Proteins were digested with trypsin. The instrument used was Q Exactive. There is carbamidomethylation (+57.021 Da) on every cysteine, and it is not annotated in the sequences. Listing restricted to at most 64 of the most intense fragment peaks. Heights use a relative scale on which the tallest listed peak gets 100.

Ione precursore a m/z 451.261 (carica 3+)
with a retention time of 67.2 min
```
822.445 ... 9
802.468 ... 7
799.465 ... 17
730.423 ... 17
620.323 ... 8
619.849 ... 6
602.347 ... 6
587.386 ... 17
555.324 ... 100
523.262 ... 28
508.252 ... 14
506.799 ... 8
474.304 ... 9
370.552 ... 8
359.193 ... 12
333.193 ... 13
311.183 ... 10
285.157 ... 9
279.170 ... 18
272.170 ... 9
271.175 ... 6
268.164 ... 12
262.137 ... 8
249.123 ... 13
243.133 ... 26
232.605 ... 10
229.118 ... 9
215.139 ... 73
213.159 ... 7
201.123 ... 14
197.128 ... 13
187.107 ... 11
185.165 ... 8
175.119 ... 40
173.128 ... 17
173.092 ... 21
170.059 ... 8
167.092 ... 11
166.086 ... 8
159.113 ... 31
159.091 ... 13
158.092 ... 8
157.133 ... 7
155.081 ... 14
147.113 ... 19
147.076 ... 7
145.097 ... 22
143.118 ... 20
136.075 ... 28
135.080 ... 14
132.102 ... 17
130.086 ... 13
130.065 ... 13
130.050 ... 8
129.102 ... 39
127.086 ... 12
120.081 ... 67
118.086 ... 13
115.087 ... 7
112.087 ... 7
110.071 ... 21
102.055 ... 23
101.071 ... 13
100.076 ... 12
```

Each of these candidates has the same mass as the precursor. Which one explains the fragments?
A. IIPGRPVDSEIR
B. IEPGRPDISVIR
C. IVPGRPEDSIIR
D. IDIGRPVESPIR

Chosen: B (IEPGRPDISVIR). The number of matched b and y ions is 2 for A, 8 for B, 3 for C and 4 for D.

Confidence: 99%
What each peak is:
E immonium 102.06
R-NH3 immonium 112.09
y1-NH3 158.09
y1 175.12
a2 215.14
b2 243.13
y2-NH3 271.18
int(PGR) 311.18
y10+++ 370.55
y4 474.30
y9++ 506.80
int(PGRPD) 523.26
y10++ 555.32
y5 587.39
y11++ 619.85
y7 799.47